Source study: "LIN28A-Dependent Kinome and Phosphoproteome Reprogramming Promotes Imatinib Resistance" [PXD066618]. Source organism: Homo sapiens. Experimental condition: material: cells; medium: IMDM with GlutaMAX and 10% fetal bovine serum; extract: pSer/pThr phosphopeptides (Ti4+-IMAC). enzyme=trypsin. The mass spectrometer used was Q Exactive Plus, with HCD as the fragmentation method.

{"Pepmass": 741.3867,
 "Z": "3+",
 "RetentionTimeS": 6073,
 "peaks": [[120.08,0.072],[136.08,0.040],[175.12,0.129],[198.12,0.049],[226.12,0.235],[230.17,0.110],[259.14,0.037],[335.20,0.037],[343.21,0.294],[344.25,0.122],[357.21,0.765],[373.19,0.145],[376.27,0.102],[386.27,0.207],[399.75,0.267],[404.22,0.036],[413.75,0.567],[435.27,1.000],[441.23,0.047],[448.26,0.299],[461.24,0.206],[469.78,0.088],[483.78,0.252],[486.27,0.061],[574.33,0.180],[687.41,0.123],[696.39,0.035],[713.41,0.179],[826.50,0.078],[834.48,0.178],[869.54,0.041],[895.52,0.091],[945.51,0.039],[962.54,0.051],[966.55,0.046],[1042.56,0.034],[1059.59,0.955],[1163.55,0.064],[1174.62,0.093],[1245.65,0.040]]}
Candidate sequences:
  (+229.16)-RPTEIC(+47.98)ADPQFIIGGATR: 90%
Chemical formula: C92[13C]4H157N26[15N]O31S; Calculated mass: 2221.1364 Da; Precursor error: +0.8 ppm; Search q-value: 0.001; From protein: Calpain-2 catalytic subunit (CAPN2, P17655); Observed mass: 2221.138 Da; Order not fixed by the main ion series: P2-E4, G15-T17
Peak annotations: {"175.12": "y1", "404.22": "y4", "461.24": "y5", "574.33": "y6", "687.41": "y7", "834.48": "y8", "962.54": "y9", "1059.59": "y10", "1174.62": "y11", "1245.65": "y12", "386.27": "b1", "713.41": "b4", "357.21": "b4++", "826.50": "b5", "413.75": "b5++", "1163.55": "b8", "259.14": "y2-NH3", "945.51": "y9-NH3", "1042.56": "y10-NH3", "696.39": "b4-NH3", "198.12": "int(PQ-CO)", "226.12": "int(PQ)", "373.19": "int(PQF)", "441.23": "int(PTEI)", "486.27": "int(PQFI)", "120.08": "immonium F", "230.17": "tag ion"}